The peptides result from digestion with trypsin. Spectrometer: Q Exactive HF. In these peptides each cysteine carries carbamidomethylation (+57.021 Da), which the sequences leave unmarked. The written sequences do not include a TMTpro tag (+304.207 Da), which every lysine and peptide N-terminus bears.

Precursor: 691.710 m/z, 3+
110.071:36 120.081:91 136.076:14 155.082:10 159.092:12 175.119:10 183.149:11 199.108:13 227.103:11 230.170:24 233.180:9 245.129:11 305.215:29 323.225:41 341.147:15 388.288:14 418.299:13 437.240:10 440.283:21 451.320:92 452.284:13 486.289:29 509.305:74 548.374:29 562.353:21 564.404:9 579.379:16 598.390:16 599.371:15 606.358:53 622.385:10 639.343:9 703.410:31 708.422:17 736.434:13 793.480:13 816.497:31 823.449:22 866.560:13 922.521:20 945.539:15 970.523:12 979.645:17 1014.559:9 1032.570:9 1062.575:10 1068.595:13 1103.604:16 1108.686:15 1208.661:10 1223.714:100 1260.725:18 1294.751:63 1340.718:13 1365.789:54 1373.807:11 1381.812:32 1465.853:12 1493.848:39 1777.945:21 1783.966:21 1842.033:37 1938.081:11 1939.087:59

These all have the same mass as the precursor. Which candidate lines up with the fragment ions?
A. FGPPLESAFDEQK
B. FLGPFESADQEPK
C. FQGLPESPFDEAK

Candidate A. Count the b and y ions that match: 13 for A, 4 for B and 2 for C.

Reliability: 99%
Peak labels: 451.320: y1 | 120.081: immonium F | 509.305: b2 | 606.358: b3 | 703.410: b4 | 816.497: b5 | 305.215: intact tag | 823.449: y4 | 562.353: y2-NH3 | 708.422: y3 | 579.379: y2 | 1103.604: b8 | 945.539: b6 | 452.284: b1 | 970.523: y5 | 437.240: internal-PPLE | 1032.570: b7 | 1014.559: b7-H2O